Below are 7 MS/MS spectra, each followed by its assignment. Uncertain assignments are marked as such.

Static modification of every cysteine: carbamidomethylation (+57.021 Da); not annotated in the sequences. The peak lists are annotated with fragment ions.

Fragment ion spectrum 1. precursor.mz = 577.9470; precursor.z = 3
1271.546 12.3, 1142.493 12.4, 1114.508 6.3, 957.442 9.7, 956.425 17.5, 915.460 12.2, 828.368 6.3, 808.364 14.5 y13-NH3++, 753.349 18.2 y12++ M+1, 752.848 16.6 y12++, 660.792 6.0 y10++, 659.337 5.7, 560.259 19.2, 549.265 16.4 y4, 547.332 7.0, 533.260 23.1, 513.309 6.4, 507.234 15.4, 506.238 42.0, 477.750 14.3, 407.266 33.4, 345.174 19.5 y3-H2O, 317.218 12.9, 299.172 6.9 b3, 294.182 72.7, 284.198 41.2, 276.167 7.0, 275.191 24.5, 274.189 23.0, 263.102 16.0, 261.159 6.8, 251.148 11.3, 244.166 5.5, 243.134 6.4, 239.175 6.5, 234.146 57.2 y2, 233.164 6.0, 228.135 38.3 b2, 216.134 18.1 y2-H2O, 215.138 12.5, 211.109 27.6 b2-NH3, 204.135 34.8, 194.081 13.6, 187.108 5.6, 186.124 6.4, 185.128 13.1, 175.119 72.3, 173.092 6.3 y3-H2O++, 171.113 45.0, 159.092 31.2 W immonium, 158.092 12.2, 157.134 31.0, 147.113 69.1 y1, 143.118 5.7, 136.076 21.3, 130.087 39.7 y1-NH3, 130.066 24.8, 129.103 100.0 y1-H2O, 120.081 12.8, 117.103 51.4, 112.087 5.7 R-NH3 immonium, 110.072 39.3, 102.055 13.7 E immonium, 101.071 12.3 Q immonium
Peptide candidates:
  VQALENERDQWESK (prob. 0.90)
Theoretical neutral mass: 1730.8224 Da
Matched intensity: 37%
Measured neutral mass: 1730.819 Da

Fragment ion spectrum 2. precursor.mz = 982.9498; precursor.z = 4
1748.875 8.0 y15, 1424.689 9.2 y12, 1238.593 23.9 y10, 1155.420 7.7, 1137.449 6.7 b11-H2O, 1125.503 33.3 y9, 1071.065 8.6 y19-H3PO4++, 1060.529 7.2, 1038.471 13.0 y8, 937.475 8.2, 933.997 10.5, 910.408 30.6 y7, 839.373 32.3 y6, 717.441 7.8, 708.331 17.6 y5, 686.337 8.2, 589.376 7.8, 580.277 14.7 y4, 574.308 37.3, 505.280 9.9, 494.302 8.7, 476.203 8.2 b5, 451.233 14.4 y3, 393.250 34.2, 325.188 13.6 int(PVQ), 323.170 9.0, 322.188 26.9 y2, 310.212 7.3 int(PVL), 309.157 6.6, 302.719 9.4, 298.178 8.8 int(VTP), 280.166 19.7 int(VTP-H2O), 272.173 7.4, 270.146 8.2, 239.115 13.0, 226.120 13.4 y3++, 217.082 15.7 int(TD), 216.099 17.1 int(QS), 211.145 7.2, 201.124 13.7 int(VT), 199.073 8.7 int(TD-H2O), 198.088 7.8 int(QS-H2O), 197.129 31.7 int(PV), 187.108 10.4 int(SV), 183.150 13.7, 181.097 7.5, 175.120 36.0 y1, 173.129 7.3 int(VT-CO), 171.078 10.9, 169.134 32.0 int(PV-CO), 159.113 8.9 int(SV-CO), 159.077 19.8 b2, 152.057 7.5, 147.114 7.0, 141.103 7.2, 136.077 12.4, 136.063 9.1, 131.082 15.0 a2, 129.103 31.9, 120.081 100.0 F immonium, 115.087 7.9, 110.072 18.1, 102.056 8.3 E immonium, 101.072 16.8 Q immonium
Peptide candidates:
  SATDTSNFDSEFTSVTPVLT(ph)PVQSVLSQAMQEEFR (prob. 0.30)
  SATDTSNFDSEFTSVT(ph)PVLTPVQSVLSQAMQEEFR (prob. 0.15)
  SATDTS(ph)NFDSEFTSVTPVLTPVQSVLSQAMQEEFR (prob. 0.15)
  SATDTSNFDS(ph)EFTSVTPVLTPVQSVLSQAMQEEFR (prob. 0.10)
The doubt is over which residue is modified.
Measured neutral mass: 3927.770 Da

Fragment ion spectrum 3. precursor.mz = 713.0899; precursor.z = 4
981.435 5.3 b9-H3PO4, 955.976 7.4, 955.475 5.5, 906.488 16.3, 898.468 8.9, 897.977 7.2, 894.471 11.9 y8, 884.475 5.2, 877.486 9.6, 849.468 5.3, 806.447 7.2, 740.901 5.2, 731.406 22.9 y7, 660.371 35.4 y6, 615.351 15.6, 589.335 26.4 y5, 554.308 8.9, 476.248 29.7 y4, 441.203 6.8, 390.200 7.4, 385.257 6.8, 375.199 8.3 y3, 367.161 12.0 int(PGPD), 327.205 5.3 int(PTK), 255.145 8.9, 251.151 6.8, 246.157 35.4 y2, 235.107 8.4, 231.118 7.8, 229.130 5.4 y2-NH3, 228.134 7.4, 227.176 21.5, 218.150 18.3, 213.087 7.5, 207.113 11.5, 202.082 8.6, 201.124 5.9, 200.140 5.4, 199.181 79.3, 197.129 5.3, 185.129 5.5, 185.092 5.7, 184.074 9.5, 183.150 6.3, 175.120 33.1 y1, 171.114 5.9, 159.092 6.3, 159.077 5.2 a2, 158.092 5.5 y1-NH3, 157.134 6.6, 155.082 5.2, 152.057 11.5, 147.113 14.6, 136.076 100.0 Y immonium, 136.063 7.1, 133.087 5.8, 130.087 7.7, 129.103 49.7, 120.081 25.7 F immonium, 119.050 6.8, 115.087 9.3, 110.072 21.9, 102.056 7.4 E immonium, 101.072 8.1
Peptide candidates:
  ADS(ph)GKYFTEPTKPGPDLAYAAITEAR (prob. 0.40)
  ADSGKYFT(ph)EPTKPGPDLAYAAITEAR (prob. 0.35)
  ADSGKYFTEPT(ph)KPGPDLAYAAITEAR (prob. 0.15)
The doubt is over which residue is modified.
Measured neutral mass: 2848.330 Da

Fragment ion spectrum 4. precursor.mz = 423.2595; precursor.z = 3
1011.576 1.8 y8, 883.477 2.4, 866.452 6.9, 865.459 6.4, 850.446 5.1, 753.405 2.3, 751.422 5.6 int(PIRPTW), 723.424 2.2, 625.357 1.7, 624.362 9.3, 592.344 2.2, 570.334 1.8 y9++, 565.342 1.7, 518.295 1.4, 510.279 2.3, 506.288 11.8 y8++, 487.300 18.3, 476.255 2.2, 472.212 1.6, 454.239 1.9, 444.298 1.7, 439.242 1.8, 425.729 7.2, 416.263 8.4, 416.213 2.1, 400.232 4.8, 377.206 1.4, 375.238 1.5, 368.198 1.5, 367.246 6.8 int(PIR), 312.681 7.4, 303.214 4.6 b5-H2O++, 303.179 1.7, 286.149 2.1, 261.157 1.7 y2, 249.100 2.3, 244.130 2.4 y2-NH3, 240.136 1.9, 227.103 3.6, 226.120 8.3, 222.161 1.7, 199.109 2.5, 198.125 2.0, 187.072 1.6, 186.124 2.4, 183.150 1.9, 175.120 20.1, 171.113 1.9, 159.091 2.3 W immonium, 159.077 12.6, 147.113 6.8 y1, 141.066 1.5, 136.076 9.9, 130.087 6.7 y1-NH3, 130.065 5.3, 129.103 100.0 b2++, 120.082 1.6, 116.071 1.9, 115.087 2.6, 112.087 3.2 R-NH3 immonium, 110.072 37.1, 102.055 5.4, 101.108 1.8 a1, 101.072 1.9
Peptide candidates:
  KKPIRPTWNK (prob. 0.90)
Theoretical neutral mass: 1266.7561 Da
Matched intensity: 40%
Measured neutral mass: 1266.757 Da

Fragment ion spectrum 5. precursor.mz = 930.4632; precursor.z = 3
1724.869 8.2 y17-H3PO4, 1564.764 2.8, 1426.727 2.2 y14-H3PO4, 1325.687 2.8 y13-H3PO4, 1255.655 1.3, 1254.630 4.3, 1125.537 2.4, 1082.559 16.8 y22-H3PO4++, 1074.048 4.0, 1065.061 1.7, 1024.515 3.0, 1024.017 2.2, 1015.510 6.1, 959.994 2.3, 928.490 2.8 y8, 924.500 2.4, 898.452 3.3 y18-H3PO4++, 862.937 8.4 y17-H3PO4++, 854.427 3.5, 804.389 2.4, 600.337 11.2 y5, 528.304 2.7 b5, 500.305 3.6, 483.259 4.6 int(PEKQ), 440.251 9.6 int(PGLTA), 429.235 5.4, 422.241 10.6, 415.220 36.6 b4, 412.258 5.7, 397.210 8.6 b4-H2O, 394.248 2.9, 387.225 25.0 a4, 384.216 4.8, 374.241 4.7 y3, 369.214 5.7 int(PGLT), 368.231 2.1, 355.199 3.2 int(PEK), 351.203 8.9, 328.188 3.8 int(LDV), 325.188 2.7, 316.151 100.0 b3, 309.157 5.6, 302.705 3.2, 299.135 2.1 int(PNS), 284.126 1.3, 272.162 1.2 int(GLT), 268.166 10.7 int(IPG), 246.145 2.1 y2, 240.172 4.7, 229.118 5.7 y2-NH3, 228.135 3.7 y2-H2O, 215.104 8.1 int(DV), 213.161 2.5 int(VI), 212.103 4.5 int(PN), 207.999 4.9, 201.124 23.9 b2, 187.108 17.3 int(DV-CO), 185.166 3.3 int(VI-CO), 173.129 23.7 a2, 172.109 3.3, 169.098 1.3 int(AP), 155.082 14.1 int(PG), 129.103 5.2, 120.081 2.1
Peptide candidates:
  SLDVIPGLTAPNSTAGS(ph)ISGRDPEKQV (prob. 0.85)
Theoretical neutral mass: 2788.3644 Da
Matched intensity: 77%
Measured neutral mass: 2788.368 Da

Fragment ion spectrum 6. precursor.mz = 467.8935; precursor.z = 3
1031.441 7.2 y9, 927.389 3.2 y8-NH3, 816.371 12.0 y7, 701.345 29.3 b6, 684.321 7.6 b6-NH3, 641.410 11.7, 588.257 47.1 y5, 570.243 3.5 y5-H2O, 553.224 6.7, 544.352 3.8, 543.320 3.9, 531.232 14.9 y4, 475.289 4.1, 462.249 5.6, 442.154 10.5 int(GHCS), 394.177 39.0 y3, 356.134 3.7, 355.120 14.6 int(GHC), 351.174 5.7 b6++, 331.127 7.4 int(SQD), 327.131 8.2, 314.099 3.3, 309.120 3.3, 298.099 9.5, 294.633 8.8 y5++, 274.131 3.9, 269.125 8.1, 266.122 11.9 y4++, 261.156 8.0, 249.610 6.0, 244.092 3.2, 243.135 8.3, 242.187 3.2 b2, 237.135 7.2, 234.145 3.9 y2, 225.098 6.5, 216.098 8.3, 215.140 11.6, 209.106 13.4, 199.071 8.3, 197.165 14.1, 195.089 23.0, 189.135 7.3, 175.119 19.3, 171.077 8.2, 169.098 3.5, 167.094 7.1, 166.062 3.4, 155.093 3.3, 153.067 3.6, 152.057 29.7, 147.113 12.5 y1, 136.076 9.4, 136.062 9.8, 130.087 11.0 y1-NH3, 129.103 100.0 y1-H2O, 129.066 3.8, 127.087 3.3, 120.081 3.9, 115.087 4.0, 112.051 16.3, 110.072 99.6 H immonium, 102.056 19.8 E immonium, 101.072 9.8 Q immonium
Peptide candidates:
  KIESQDLGHCSK (prob. 0.90)
Theoretical neutral mass: 1400.6718 Da
Matched intensity: 59%
Measured neutral mass: 1400.659 Da

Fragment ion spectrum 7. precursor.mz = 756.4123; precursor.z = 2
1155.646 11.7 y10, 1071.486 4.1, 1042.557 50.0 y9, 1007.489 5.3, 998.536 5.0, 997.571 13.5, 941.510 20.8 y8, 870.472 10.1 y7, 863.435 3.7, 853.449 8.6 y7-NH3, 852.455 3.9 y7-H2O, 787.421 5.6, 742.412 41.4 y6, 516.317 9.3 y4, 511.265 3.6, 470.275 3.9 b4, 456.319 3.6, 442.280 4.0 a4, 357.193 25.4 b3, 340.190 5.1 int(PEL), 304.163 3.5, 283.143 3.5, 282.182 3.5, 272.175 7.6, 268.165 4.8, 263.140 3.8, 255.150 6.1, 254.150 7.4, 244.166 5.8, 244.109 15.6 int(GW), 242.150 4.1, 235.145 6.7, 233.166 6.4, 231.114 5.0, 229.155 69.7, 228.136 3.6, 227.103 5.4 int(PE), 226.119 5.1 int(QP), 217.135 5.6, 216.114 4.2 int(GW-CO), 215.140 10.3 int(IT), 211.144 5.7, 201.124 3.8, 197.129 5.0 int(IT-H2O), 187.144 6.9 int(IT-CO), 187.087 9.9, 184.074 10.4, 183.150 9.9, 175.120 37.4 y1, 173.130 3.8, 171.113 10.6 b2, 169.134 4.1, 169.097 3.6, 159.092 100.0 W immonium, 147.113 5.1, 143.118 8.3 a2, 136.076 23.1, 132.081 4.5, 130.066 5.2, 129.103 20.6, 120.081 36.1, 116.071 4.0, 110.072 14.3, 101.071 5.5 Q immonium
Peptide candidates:
  LGWITAQPELIDR (prob. 0.99)
Theoretical neutral mass: 1510.8144 Da
Matched intensity: 53%
Measured neutral mass: 1510.810 Da

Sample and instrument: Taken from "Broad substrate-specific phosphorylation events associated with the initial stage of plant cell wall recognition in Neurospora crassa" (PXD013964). The analysed material came from Neurospora crassa. The proteins were cleaved with trypsin. The instrument was Q Exactive.